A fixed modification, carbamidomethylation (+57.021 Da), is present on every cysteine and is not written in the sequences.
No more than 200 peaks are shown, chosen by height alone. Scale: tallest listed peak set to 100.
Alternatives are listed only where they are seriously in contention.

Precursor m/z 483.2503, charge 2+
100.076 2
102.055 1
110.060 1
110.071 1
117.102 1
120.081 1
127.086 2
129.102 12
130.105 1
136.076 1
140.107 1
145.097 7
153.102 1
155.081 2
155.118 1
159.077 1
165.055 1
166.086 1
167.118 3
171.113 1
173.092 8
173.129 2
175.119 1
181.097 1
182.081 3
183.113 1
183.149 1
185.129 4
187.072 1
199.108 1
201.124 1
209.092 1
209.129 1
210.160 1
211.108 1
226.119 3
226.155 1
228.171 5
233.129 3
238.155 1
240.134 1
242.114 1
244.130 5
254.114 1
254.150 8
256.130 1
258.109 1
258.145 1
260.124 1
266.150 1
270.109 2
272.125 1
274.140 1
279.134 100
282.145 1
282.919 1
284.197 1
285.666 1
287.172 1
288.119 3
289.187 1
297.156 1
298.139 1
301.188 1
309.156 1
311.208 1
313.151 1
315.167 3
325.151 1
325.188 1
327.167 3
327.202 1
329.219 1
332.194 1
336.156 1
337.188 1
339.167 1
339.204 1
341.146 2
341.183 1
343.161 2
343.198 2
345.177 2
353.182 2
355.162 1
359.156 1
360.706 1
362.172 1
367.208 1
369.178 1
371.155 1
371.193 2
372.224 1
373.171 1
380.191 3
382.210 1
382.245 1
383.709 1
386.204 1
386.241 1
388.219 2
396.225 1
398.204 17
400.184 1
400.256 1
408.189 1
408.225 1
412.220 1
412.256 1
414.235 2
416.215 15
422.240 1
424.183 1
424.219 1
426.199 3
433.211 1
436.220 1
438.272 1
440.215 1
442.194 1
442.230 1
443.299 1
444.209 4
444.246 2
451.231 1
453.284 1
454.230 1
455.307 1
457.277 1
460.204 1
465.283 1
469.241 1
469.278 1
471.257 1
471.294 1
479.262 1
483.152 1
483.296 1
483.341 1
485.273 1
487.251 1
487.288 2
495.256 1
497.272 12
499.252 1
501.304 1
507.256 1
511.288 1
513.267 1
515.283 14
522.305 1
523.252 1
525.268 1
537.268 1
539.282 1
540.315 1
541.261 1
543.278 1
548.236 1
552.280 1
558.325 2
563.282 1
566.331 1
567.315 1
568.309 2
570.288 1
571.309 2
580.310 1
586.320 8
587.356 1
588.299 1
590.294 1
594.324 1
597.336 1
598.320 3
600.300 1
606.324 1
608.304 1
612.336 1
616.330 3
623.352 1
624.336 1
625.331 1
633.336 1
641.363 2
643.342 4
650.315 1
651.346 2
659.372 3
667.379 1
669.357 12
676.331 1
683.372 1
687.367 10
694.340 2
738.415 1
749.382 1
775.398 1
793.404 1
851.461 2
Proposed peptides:
1. ATVKDATPY, firm
PTMs: none | Formula: C43H68N10O15 | Monoisotopic mass: 964.4866 Da | Precursor error: -0.5 ppm | Matched intensity: 62% | Bonds covered: 7 of 8 | Protein: Multifunctional fusion protein (alh-6, G5EC31) | Protein positions: 468-476 | Order not fixed by the main ion series: A1-T2
Marked peaks: 279.134 y2 | 416.215 int. KDAT | 515.283 b5 | 669.357 b7-H2O | 497.272 b5-H2O | 687.367 b7 | 173.092 b2 | 254.150 b3-H2O | 586.320 b6 | 145.097 a2 | 244.130 int. KD | 228.171 int. VK | 182.081 y1 | 288.119 int. DAT | 315.167 int. KDA | 659.372 a7 | 558.325 a6 | 343.198 int. VKD | 155.081 b2-H2O | 487.288 a5 | 568.309 b6-H2O | 173.129 int. TV-CO | 270.109 int. DAT-H2O | 444.246 int. TVKD | 694.340 y6 | 414.235 int. VKDA | 400.256 b4 | 136.076 imm. Y | 199.108 int. TP | 187.072 int. DA | 201.124 int. TV | 183.113 int. TV-H2O | 676.331 y6-H2O | 793.404 y7 | 258.145 b5 2+ | 171.113 int. TP-CO | 382.245 b4-H2O | 775.398 y7-H2O | 329.219 int. TVK | 181.097 int. TP-H2O | 159.077 int. DA-CO | 311.208 int. TVK-H2O | 433.211 y4-H2O | 362.172 y3-H2O | 548.236 y5-H2O | 383.709 b8-H2O 2+

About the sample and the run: Sample source (organism): Caenorhabditis elegans. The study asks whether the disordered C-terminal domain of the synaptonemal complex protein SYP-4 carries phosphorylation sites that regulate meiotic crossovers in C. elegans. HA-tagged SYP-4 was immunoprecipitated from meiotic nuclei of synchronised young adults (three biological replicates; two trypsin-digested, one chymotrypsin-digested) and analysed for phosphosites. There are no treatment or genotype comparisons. Recorded for this sample: strain: syp-4::ha(ie29); gfp::cosa-1(meIs8); genotype: HA-tagged SYP-4, GFP-tagged COSA-1; material: meiotic nuclei from germline; time: young adult (48 hours after L1); medium: peptone-enriched nematode growth medium with E. coli OP50; treatment: bait: anti-HA antibody (SYP-4::HA); extract: anti-HA immunoprecipitation, in-gel digestion. The proteins underwent chymotrypsin digestion.